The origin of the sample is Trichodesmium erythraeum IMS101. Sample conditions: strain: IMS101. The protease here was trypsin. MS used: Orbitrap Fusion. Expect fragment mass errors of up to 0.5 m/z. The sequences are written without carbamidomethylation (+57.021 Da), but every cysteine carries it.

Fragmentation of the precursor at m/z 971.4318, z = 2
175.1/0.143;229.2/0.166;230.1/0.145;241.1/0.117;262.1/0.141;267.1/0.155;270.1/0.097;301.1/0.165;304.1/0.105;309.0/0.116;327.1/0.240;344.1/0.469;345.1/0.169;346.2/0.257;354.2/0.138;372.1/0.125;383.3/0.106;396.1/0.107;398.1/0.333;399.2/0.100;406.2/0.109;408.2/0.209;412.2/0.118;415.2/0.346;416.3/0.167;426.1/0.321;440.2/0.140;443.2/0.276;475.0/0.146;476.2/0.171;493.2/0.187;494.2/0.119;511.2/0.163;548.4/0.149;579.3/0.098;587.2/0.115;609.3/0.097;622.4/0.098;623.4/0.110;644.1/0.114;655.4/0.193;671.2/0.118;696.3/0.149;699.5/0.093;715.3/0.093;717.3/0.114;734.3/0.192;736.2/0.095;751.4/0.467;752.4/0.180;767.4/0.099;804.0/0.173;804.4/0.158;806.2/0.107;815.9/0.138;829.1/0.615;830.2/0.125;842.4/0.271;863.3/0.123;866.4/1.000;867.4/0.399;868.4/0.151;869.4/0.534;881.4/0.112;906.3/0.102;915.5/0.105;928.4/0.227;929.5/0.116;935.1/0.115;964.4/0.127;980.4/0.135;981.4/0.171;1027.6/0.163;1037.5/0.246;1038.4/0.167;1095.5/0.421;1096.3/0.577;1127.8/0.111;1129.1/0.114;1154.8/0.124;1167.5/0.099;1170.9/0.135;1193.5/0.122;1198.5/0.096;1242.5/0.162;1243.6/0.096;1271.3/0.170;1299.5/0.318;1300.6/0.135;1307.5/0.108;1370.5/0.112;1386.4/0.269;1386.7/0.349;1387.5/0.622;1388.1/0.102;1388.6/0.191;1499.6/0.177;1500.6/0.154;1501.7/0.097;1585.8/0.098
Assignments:
ion	m/z
y1+	175.1
b3+	229.2
b4-NH3+	327.1
b4+	344.1
y3+	346.2
a5+	415.2
b5-NH3+	426.1
b5+	443.2
y10++	548.4
y5+	622.4
y6-NH3+	734.3
y6+	751.4
y6+ iso1	752.4
y7+	866.4
y7+ iso1	867.4
y8-NH3+	964.4
y8+	981.4
y9+	1038.4
y10+	1095.5
y11+	1242.5
y11+ iso1	1243.6
y12+	1299.5
y12+ iso1	1300.6
y13+	1386.7
y14+	1499.6
y14+ iso1	1500.6
Suggested sequence: GGNDVISGFGGN[Deamidated]DELYGNR (0.90); alternatively GGNDVISGFGGNDELYGN[Deamidated]R (0.05)
Mods: deamidation on N12 | Molecular formula: C81H120N24O32 | Monoisotopic mass: 1940.8500 Da | Matched intensity: 37% | Backbone bonds with an ion: 14 of 18 | Observed mass: 1940.849 Da